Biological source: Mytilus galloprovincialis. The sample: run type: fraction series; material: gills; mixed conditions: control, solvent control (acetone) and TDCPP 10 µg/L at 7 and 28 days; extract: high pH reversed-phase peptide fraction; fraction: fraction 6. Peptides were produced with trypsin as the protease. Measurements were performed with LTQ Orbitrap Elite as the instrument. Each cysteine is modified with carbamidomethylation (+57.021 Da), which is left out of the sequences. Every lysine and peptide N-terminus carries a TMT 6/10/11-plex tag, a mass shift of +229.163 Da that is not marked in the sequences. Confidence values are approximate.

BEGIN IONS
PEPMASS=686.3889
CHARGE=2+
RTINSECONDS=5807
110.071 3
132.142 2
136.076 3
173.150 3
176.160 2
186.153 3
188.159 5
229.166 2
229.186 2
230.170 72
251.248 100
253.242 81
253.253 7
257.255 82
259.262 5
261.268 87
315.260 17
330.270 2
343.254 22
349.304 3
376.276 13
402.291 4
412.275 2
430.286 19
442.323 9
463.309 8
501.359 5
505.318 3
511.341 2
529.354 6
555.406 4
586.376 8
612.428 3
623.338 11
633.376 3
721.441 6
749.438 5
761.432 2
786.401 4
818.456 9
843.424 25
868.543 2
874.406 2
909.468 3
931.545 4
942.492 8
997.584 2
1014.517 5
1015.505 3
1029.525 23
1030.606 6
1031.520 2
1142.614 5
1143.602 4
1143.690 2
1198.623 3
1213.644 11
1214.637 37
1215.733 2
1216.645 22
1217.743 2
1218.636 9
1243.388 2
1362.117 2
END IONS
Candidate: LSVGYCSK
Chance of being right: 99%
Other possibilities: none
PTMs: only the fixed ones
Calculated monoisotopic mass: 1370.7634 Da
Intensity explained: 33%
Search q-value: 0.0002
From protein: Poly [ADP-ribose] polymerase (MGAL_10B032600, A0A8B6CYA7)
Position in protein: 389-396
Species: Mytilus galloprovincialis
Labelled peaks: 136.076 -> imm Y, 230.170 -> whole tag, 315.260 -> a1, 343.254 -> b1, 376.276 -> y1, 402.291 -> a2, 412.275 -> b2-H2O, 430.286 -> b2, 463.309 -> y2, 501.359 -> a3, 511.341 -> b3-H2O, 529.354 -> b3, 586.376 -> b4, 623.338 -> y3, 721.441 -> a5, 749.438 -> b5, 786.401 -> y4, 843.424 -> y5, 909.468 -> b6, 942.492 -> y6, 1029.525 -> y7